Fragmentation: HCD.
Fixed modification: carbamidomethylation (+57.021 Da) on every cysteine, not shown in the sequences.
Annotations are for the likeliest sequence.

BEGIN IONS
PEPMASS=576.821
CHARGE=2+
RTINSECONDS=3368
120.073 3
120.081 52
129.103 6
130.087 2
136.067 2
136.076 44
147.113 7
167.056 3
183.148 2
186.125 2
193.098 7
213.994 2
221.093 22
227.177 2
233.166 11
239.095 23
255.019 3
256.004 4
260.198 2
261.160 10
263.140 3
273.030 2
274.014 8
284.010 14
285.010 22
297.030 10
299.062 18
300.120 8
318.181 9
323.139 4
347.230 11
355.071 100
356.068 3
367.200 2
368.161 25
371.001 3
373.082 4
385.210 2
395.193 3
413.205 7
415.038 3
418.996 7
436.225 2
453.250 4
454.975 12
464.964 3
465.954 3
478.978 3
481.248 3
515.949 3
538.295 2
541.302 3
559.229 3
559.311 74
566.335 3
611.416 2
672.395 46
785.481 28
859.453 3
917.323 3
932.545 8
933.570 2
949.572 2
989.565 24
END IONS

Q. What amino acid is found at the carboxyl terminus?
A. Lysine (K).

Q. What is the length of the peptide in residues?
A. Residue count: 10.

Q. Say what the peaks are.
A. 147.113 [y1]; 260.198 [y2]; 347.230 [y3]; 559.311 [y5]; 672.395 [y6]; 785.481 [y7]; 932.545 [y8]; 989.565 [y9]; 221.093 [b2]; 368.161 [b3]; 481.248 [b4]; 129.103 [y1-H2O]; 130.087 [y1-NH3]; 541.302 [y5-H2O]; 193.098 [a2]; 453.250 [a4]; 227.177 [internal LL]; 233.166 [internal FL-CO]; 261.160 [internal FL]; 300.120 [internal PDS]; 318.181 [internal GFL]; 413.205 [internal LPDS]; 120.081 [imm F]; 136.076 [imm Y]

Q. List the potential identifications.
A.
* YGFLLPDSLK, high, 99%

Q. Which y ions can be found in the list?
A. y1, y2, y3, y5, y6, y7, y8 and y9.